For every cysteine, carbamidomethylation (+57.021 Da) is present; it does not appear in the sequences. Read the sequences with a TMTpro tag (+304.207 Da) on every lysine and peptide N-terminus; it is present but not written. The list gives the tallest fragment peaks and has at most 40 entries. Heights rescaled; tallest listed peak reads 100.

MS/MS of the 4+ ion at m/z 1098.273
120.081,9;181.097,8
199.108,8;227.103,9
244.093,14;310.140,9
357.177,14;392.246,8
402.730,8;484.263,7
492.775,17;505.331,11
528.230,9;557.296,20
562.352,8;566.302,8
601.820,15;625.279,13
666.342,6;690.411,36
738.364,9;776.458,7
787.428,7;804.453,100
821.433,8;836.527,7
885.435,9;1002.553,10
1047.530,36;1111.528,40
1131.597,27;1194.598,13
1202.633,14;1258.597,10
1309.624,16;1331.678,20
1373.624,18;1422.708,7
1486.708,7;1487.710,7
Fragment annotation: 120.081 immonium F | 181.097 internal PT-H2O | 199.108 internal PT | 227.103 internal PE | 244.093 internal QD | 357.177 internal LQD | 392.246 b1 | 505.331 b2 | 528.230 internal PTEAE | 562.352 b3 | 625.279 y5 | 690.411 b4 | 738.364 y6 | 776.458 a5 | 787.428 b5-NH3 | 804.453 b5 | 821.433 y7-CH4SO | 885.435 y7 | 1002.553 b7 | 1047.530 y9-CH4SO | 1111.528 y9 | 1131.597 b8 | 1194.598 y10-CH4SO | 1202.633 b9 | 1258.597 y10 | 1309.624 y11-CH4SO | 1331.678 b10 | 1373.624 y11 | 1422.708 y12-CH4SO | 1486.708 y12 | 1487.710 y12 M+1
Top candidate: SLGQNPTEAELQDMINEVDADGNGTIDFPEFLTMM(ox)AR
Match confidence: 60%
Not ruled out: SLGQNPTEAELQDMINEVDADGNGTIDFPEFLTM(ox)MAR, 25%
The site of the modification is ambiguous.

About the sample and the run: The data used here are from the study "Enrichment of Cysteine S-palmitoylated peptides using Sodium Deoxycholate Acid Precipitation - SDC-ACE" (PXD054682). The study covers Acyrthosiphon pisum and Mus musculus. Sample conditions: material: tissue membrane protein fraction (pooled TMT mix of six tissues); tmt channels: kidney, heart, brain, liver, brown adipose tissue, white adipose tissue (2 replicates each), tissue mixture; extract: SDC-ACE enriched de-palmitoylated peptides; method: TMTpro labelling, high pH RP fractionation, Orbitrap Exploris 480, HCD; fraction: high pH fraction 05. The digestion used trypsin. How were the ions fragmented? By HCD.